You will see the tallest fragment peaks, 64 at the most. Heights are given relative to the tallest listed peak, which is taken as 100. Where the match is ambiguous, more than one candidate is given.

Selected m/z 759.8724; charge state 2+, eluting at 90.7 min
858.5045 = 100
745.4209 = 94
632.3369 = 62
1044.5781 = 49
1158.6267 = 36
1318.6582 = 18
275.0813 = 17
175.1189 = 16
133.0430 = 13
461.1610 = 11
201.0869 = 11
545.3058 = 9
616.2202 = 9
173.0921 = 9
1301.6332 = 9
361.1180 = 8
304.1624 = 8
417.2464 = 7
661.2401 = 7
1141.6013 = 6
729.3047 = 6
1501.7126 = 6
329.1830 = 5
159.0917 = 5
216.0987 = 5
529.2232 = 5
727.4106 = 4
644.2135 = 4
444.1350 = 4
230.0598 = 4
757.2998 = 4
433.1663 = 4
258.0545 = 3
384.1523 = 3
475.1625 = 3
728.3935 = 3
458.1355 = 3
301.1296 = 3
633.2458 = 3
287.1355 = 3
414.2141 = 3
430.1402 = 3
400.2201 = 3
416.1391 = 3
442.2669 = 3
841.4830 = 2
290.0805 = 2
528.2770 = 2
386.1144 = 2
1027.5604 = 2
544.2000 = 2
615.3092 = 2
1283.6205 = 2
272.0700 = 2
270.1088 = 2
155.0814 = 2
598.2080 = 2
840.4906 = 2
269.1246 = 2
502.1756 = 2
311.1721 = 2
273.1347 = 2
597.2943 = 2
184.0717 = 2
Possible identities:
  AEC(cam)NWLLSQIER	high
PTMs: carbamidomethylation on C3
Elemental formula: C65H103N19O21S
Precursor mass error: +0.4 ppm
Share of listed intensity explained: 89%
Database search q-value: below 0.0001
Residues whose order the peaks leave open: A1-E2
Identified fragments: 858.5045: y7, 745.4209: y6, 632.3369: y5, 1044.5781: y8, 1158.6267: y9, 1318.6582: y10, 275.0813: internal C(cam)N, 175.1189: y1, 133.0430: immonium C(cam), 461.1610: internal C(cam)NW, 201.0869: b2, 545.3058: y4, 173.0921: a2, 1301.6332: y10-NH3, 361.1180: b3, 304.1624: y2, 417.2464: y3, 661.2401: b5, 1141.6013: y9-NH3, 329.1830: internal LSQ, 159.0917: immonium W, 216.0987: internal SQ, 727.4106: y6-H2O, 644.2135: b5-NH3, 757.2998: b6-NH3, 475.1625: b4, 728.3935: y6-NH3, 458.1355: b4-NH3, 301.1296: internal NW, 633.2458: a5, 287.1355: y2-NH3, 414.2141: internal NWL, 400.2201: y3-NH3, 442.2669: internal LLSQ, 841.4830: y7-NH3, 290.0805: internal EC(cam), 528.2770: y4-NH3, 1027.5604: y8-NH3, 615.3092: y5-NH3, 272.0700: internal EC(cam)-H2O, 840.4906: y7-H2O, 311.1721: internal LSQ-H2O, 273.1347: internal NW-CO

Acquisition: Experimental condition: organism: Cuerna striata; material: spermatostyles (pooled from several males); extract: SDS-PAGE gel slice, in-gel tryptic digest; fraction: gel slice 2. Digest: trypsin. Spectra from Orbitrap Fusion Lumos.